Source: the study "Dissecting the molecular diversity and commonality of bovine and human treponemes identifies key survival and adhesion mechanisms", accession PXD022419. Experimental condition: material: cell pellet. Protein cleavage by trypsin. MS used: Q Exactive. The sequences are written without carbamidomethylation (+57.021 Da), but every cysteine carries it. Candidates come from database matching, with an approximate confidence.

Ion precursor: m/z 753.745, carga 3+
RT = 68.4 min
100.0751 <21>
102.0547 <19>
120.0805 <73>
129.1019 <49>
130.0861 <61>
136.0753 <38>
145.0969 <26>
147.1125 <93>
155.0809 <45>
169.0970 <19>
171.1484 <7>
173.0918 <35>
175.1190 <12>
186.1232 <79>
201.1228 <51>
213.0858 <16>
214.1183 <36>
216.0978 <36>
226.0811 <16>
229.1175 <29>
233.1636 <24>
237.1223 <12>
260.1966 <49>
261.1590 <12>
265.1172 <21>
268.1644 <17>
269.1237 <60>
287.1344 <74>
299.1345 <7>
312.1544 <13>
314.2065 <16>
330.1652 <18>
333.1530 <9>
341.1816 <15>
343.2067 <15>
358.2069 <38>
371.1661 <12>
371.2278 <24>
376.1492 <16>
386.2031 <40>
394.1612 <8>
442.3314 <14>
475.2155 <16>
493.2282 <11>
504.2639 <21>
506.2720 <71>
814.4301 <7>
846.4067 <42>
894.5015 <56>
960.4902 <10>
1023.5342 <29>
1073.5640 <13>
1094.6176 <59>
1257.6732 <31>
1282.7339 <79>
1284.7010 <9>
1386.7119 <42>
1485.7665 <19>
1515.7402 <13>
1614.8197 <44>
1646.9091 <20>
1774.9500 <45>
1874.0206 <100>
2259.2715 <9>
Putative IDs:
1. ATNVVETYVPIRDALIDEIK 90%
PTMs: none | Elemental formula: C101H167N25O33 | Calculated mass: 2258.2158 Da | Share of listed intensity explained: 61% | Measured neutral mass: 2258.213 Da | Order not shown by the fragments: A1-T2, E6-V9, P10-I16, D17-E18
Peak identities:
imm. E	102.0547
y1-H2O	129.1019
y1-NH3	130.0861
imm. Y	136.0753
a2	145.0969
y1	147.1125
b2-H2O	155.0809
b2	173.0918
internal-NV-CO	186.1232
internal-VE-CO	201.1228
internal-NV	214.1183
internal-TN	216.0978
internal-VE	229.1175
internal-TY-CO	237.1223
y2	260.1966
internal-TY	265.1172
b3-H2O	269.1237
b3	287.1344
internal-VET-H2O	312.1544
internal-VET	330.1652
a4	358.2069
y3-H2O	371.2278
internal-ETY-H2O	376.1492
b4	386.2031
internal-ETY	394.1612
internal-VETY	493.2282
y4	504.2639
y11	1282.7339
y15	1774.9500
y16	1874.0206